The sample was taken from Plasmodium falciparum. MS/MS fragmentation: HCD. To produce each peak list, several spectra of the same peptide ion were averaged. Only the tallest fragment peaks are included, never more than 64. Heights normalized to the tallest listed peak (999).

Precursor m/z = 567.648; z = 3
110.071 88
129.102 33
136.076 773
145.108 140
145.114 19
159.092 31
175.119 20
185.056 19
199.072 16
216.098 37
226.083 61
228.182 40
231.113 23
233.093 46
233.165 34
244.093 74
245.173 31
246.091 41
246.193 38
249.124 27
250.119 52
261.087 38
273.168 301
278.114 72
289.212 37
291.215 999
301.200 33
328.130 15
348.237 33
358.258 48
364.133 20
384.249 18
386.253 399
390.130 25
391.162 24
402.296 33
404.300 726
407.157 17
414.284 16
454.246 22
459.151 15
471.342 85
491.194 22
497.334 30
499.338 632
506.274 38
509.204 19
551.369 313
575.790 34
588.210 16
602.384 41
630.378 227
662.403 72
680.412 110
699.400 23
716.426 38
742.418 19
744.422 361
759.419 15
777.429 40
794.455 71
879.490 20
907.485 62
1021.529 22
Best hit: (itraq4)-QILMNYNEFLK(itraq4)
Match confidence: very high
Not ruled out: none
Calculated monoisotopic mass: 1699.9211 Da | Cleavages seen: 10 of 10 | Protein match: Aminopeptidase N (M1AAP, O96935) | Protein positions: 775-785 | Species: Plasmodium falciparum | Order taken from the database: none
Fragment assignments:
110.071 88 unassigned
129.102 33 unassigned
136.076 773 imm(Y)
145.108 140 tag ion
145.114 19 unassigned
159.092 31 unassigned
175.119 20 unassigned
185.056 19 unassigned
199.072 16 unassigned
216.098 37 internal NE-CO
226.083 61 internal NE-H2O
228.182 40 unassigned
231.113 23 unassigned
233.093 46 unassigned
233.165 34 unassigned
244.093 74 internal NE
245.173 31 a1+
246.091 41 internal MN
246.193 38 unassigned
249.124 27 unassigned
250.119 52 internal NY-CO
261.087 38 unassigned
273.168 301 b1+
278.114 72 internal NY
289.212 37 unassigned
291.215 999 y1+
301.200 33 unassigned
328.130 15 unassigned
348.237 33 unassigned
358.258 48 a2+
364.133 20 unassigned
384.249 18 unassigned
386.253 399 b2+
390.130 25 unassigned
391.162 24 internal NEF
402.296 33 unassigned
404.300 726 y2+
407.157 17 internal YNE
414.284 16 unassigned
454.246 22 unassigned
459.151 15 unassigned
471.342 85 a3+
491.194 22 unassigned
497.334 30 unassigned
499.338 632 b3+
506.274 38 unassigned
509.204 19 unassigned
551.369 313 y3+
575.790 34 unassigned
588.210 16 unassigned
602.384 41 a4+
630.378 227 b4+
662.403 72 y4-H2O+
680.412 110 y4+
699.400 23 unassigned
716.426 38 a5+
742.418 19 unassigned
744.422 361 b5+
759.419 15 unassigned
777.429 40 y5-NH3+
794.455 71 y5+
879.490 20 a6+
907.485 62 b6+
1021.529 22 b7+